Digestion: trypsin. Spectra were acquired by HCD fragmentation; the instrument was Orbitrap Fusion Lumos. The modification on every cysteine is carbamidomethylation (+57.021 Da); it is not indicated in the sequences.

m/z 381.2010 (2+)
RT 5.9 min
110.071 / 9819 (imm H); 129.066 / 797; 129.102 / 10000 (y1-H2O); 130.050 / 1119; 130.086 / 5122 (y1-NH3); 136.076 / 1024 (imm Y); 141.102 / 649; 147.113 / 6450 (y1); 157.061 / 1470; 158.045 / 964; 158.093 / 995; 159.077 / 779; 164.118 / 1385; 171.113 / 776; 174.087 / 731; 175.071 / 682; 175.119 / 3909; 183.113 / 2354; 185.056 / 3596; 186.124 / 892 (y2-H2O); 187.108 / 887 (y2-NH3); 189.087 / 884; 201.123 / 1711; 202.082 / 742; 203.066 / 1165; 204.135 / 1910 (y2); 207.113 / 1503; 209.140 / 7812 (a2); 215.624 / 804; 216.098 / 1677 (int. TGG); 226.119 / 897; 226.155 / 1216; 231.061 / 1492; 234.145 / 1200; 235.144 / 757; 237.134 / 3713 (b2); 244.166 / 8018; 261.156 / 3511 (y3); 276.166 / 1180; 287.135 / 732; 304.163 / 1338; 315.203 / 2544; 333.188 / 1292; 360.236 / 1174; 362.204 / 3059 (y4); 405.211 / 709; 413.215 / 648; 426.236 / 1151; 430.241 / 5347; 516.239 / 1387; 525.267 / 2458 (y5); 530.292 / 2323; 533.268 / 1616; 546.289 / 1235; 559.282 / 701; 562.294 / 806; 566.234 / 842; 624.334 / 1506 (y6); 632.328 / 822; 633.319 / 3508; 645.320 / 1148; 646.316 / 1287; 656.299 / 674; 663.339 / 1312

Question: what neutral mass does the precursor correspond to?
Take the m/z, subtract 1.00728, multiply what remains by 2, and you get 760.387 Da.

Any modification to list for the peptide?
Nope.

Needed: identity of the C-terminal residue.
Lysine, written K.

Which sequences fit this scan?
HVYTGGK 99%

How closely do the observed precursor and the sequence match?
Calculated m/z: 381.2007; error: +0.9 ppm.

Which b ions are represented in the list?
b2.

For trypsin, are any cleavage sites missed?
It has none.

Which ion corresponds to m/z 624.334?
The peak at m/z 624.334 comes from y6, that is, the last 6 residues (VYTGGK), charge 1+.